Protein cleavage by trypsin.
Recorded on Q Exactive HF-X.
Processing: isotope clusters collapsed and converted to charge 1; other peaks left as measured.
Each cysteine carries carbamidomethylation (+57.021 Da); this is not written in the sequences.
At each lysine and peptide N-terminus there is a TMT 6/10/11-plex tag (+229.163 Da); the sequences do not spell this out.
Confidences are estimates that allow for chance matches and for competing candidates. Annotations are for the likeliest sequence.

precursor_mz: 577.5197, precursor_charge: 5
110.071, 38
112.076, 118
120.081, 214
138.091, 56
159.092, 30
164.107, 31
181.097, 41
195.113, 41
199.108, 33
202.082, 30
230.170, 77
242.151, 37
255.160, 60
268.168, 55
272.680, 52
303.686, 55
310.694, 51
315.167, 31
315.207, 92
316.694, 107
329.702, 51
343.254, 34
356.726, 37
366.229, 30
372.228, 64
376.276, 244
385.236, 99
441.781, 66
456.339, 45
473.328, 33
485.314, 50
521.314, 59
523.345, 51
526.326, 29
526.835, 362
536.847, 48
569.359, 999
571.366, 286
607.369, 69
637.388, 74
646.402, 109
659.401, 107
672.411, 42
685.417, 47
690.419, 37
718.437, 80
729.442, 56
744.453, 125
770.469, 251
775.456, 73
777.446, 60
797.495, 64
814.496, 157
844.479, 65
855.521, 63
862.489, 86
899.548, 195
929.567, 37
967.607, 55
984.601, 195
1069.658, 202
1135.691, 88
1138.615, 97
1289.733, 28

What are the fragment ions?
376.276  y1
523.345  y2
637.388  y3
1138.615  y8
343.254  b1
456.339  b2
571.366  b3
718.437  b4
775.456  b5
862.489  b6
1289.733  b10
777.446  y5-CH4SO
844.479  b6-H2O
315.167  int. LSN
120.081  imm F
230.170  tag ion

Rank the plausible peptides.
LLDFGSLSNLQVTQPTVGM[Oxidation]NFK
Confidence: very high

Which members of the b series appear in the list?
b1, b2, b3, b4, b5, b6 and b10.

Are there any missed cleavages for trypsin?
The peptide contains none.

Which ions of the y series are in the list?
y1, y2, y3 and y8.

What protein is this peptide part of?
Small ribosomal subunit protein eS17 (RPS17, P08708), residues 108 to 129.